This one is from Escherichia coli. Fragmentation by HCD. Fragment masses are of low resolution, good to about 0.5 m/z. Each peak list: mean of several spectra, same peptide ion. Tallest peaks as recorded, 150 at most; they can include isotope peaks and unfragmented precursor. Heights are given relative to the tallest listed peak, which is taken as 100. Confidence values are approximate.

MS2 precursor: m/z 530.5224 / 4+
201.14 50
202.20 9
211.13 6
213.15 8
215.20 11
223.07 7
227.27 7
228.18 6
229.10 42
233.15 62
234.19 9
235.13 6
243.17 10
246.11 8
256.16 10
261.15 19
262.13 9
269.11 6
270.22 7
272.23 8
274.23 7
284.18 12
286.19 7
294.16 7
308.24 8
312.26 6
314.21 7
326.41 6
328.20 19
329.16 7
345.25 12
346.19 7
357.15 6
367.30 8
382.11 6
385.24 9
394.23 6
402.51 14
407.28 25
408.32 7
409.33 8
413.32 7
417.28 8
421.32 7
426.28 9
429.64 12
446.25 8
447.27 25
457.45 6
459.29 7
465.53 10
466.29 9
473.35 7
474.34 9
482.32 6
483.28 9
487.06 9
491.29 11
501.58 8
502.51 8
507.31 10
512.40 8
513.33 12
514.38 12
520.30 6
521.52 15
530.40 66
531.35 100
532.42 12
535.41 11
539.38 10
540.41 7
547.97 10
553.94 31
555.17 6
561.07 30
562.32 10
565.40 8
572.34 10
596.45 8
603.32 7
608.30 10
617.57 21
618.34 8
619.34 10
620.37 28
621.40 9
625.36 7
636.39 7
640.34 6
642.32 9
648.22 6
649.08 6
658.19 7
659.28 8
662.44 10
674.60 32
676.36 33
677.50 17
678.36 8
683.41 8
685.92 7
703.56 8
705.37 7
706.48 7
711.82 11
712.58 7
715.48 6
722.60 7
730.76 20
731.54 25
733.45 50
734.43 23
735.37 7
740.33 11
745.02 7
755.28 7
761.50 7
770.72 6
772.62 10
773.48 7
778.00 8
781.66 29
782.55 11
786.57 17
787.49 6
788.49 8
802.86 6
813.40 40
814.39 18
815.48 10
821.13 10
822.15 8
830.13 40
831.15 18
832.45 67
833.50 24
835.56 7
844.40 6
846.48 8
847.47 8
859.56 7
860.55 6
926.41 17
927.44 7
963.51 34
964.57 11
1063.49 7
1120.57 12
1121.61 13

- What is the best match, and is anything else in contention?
  TVPYPTLNLGHIHGGDASNR (99%)

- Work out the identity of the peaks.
  201.14 = b2, 270.22 = a3, 407.28 = y8++, 447.27 = y4, 553.94 = y16+++, 561.07 = y11++, 617.57 = y12++, 619.34 = y6, 674.60 = y13++, 676.36 = y7, 677.50 = y7 iso1, 772.62 = b7 or y15-H2O++, 781.66 = y15++, 813.40 = y8, 814.39 = y8 iso1, 830.13 = y16++, 926.41 = y9, 927.44 = y9 iso1, 1063.49 = y10, 1120.57 = y11

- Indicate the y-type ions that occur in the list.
  y4, y6, y7, y8, y9, y10, y11, y12, y13, y15 and y16.

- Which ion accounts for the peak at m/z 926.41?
  The ion at m/z 926.41 is y9, corresponding to the last 9 residues (IHGGDASNR), charge 1+.

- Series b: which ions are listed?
  b2.

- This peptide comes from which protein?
  Acetylornithine deacetylase (argE, P23908), residues 233 to 252.